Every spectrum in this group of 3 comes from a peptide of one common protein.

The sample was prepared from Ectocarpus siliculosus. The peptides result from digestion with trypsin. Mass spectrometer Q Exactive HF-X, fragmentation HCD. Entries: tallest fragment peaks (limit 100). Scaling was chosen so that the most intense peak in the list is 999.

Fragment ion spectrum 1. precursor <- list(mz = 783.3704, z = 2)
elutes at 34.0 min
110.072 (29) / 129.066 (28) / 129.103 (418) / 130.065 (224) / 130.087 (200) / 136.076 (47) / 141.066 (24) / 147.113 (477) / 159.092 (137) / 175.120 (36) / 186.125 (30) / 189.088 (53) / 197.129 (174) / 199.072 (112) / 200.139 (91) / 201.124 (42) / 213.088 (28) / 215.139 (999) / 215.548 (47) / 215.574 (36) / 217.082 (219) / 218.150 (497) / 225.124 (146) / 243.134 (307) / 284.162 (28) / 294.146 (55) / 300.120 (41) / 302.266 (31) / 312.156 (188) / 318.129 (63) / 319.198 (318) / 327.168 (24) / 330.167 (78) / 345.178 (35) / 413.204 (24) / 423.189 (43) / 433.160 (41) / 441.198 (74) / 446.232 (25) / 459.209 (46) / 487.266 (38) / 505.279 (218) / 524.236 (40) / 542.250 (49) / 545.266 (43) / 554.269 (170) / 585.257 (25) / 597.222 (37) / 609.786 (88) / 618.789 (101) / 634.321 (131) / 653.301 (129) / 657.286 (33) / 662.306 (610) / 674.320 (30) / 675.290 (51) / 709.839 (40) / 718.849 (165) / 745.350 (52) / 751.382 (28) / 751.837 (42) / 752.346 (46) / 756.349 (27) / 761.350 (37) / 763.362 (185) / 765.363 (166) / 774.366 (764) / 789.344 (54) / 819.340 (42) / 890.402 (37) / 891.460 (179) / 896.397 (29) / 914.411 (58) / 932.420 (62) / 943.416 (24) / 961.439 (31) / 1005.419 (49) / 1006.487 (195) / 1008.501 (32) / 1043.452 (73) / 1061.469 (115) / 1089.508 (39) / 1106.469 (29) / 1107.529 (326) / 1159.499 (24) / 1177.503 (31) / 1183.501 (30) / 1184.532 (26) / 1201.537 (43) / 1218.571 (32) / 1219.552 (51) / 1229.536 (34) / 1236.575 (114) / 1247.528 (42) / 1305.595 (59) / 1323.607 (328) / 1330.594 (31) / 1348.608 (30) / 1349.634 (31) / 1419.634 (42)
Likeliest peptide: ELSETDKEEWTAK [0.99]
Matched peaks:
147.113 y1
218.150 y2
319.198 y3
505.279 y4
634.321 y5
763.362 y6
891.460 y7
446.232 y7++
1006.487 y8
1107.529 y9
554.269 y9++
1236.575 y10
618.789 y10++
1323.607 y11
662.306 y11++
718.849 y12++
243.134 b2
330.167 b3
459.209 b4
675.290 b6
932.420 b8
1061.469 b9
1419.634 b12
129.103 y1-H2O
130.087 y1-NH3
200.139 y2-H2O
201.124 y2-NH3
487.266 y4-H2O
745.350 y6-H2O
545.266 y9-H2O++
1218.571 y10-H2O
1219.552 y10-NH3
609.786 y10-H2O++
1305.595 y11-H2O
653.301 y11-H2O++
709.839 y12-H2O++
225.124 b2-H2O
312.156 b3-H2O
441.198 b4-H2O
542.250 b5-H2O
914.411 b8-H2O
1043.452 b9-H2O
1229.536 b10-H2O
1330.594 b11-H2O
215.139 a2
774.366 precursor-H2O++
189.088 int. SE-CO
199.072 int. SE-H2O
217.082 int. SE
300.120 int. SET-H2O
318.129 int. SET
327.168 int. TDK-H2O
345.178 int. TDK
433.160 int. SETD
159.092 imm W

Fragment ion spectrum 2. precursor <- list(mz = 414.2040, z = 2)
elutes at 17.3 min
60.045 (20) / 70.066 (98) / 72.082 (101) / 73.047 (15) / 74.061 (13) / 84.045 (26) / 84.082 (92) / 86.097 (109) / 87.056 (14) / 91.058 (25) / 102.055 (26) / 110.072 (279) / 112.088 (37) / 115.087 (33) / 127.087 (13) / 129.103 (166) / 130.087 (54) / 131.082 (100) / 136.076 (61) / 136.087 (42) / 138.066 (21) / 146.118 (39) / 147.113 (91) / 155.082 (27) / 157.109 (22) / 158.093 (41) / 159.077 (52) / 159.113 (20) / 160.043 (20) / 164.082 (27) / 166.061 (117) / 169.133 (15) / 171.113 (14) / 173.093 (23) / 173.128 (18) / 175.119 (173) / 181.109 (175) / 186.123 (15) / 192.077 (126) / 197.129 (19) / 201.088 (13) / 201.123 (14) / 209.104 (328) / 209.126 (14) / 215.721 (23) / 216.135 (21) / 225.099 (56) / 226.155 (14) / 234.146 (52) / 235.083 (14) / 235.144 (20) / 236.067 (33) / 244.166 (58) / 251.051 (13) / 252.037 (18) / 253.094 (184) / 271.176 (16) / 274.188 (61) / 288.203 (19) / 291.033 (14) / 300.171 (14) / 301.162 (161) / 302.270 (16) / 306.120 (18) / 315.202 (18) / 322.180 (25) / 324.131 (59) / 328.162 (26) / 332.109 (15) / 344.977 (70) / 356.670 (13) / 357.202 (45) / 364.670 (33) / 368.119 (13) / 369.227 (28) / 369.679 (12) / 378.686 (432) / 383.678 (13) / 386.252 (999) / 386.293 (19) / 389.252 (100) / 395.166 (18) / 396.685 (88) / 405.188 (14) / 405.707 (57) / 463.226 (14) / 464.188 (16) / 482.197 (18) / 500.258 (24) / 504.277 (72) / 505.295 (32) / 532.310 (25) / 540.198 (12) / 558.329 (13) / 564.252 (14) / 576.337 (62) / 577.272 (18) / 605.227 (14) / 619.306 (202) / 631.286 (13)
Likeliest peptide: AHDDTLR [0.99]
Matched peaks:
175.119 y1
288.203 y2
389.252 y3
504.277 y4
619.306 y5
378.686 y6++
209.104 b2
324.131 b3
157.109 y1-H2O
158.093 y1-NH3
271.176 y2-NH3
369.679 y6-H2O++
306.120 b3-H2O
181.109 a2
332.109 int. DDT
368.119 int. HDD
74.061 imm T
86.097 imm L/I
110.072 imm H
112.088 imm R-NH3

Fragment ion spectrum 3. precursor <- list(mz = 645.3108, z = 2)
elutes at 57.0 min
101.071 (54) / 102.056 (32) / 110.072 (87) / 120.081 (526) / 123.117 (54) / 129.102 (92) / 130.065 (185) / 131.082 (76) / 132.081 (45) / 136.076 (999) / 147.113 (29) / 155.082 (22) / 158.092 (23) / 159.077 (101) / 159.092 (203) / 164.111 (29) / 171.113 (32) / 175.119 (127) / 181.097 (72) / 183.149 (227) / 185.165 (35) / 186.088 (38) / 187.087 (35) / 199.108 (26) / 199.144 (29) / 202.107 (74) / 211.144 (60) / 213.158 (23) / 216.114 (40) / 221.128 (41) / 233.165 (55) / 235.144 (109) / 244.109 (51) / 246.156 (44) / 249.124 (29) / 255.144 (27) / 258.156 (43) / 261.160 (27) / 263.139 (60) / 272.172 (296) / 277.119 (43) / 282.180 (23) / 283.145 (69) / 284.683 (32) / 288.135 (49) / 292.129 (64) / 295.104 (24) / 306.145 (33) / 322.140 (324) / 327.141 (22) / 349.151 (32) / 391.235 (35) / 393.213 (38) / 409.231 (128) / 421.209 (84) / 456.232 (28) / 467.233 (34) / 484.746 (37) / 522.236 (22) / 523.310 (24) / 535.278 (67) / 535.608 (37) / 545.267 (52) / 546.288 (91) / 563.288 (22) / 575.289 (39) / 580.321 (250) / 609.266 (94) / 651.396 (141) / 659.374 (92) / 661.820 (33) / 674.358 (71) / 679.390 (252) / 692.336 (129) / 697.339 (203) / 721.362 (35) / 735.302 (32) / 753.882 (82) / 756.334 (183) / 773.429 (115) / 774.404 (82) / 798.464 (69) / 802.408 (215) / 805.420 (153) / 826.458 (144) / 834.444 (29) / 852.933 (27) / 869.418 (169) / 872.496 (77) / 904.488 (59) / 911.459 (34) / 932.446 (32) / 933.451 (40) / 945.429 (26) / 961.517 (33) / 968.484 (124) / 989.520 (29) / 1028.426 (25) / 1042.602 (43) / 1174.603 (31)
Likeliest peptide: SAYVLFSM(ox)EAR [0.99]
Matched peaks:
175.119 y1
246.156 y2
522.236 y4
609.266 y5
756.334 y6
869.418 y7
968.484 y8
484.746 y8++
159.077 b2
322.140 b3
421.209 b4
158.092 y1-NH3
545.267 y5-CH4SO
692.336 y6-CH4SO
805.420 y7-CH4SO
904.488 y8-CH4SO
131.082 a2
393.213 a4
102.056 imm E
120.081 imm F
136.076 imm Y
Probable co-eluting peptide: FTGLVVVANTNR [z=2] - b2 249.124, b3 306.145, y5 575.289, y6 674.358, y7 773.429, y8 872.496, y10 1042.602

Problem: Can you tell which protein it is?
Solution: High mobility group protein (HMG, D8LKV0).

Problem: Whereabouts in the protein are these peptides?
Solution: SAYVLFSMEAR (59-69), ELSETDKEEWTAK (95-107), AHDDTLR (193-199).

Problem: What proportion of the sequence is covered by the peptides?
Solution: Coverage by residue: 31 of 242 (13%).